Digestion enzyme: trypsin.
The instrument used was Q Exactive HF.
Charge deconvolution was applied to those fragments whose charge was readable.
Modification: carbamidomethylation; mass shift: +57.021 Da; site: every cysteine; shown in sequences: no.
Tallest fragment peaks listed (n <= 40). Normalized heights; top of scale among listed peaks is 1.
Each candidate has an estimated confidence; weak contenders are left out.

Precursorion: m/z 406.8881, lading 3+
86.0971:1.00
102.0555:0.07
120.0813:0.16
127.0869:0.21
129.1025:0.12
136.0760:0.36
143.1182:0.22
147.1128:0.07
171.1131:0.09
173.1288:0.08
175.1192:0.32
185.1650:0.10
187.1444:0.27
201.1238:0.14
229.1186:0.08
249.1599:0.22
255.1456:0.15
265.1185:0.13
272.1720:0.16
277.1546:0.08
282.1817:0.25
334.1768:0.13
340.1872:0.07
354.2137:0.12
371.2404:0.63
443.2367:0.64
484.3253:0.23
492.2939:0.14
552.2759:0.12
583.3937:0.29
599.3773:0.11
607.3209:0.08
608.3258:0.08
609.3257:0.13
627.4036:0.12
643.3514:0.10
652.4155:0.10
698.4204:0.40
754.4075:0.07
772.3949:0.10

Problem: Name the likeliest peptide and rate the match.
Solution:
1. AVYIESIGNPR (confidence 0.99)

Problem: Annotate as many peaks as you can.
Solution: Imm-L/I (86.0971), Imm-E (102.0555), Imm-Y (136.0760), a2 (143.1182), b2 (171.1131), int. SI-CO (173.1288), y1 (175.1192), int. SI (201.1238), int. YI-CO (249.1599), y2-NH3 (255.1456), y2 (272.1720), int. YI (277.1546), b3 (334.1768), y4 (443.2367), y6 (643.3514), y7 (772.3949)